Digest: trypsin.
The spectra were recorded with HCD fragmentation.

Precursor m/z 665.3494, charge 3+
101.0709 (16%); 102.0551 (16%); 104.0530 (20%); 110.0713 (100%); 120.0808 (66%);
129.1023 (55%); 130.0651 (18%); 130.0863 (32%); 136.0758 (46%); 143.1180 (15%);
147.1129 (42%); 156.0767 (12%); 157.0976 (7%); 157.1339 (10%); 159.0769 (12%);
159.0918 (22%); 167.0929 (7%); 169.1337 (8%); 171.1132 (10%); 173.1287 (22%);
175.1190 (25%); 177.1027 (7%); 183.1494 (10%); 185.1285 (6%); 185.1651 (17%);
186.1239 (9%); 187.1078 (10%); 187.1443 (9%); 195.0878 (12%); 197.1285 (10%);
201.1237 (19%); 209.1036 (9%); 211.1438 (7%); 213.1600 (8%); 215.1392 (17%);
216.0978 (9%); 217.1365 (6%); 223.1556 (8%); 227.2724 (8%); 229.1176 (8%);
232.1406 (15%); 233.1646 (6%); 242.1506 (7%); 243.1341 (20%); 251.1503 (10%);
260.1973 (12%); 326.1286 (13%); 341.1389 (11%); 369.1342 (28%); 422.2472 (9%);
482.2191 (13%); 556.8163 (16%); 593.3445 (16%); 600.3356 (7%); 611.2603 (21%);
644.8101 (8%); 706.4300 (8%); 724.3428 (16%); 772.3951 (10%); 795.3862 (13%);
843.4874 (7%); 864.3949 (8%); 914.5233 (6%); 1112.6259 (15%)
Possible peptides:
* [Carbamyl]-MGHIELASPTAHIWFLK (confidence 0.75)
Precursor neutral mass: 1993.026 Da
Fragment ions: Imm-E (102.0551); Imm-M (104.0530); Imm-H (110.0713); Imm-F (120.0808); y1-H2O (129.1023); y1-NH3 (130.0863); y1 (147.1129); internal LA-CO (157.1339); internal AS (159.0769); Imm-W (159.0918); internal GH-CO (167.0929); internal LA (185.1285); internal GH (195.0878); internal AH (209.1036); internal IE-CO (215.1392); internal HI-CO (223.1556); internal IE (243.1341); internal HI (251.1503); y2 (260.1973); a3 (341.1389); b3 (369.1342); y6^2 (422.2472); b4 (482.2191); y9^2 (556.8163); y4 (593.3445); y10^2 (600.3356); b5 (611.2603); b12^2 (644.8101); y5 (706.4300); b6 (724.3428); b7 (795.3862); y6 (843.4874); y7 (914.5233); y9 (1112.6259)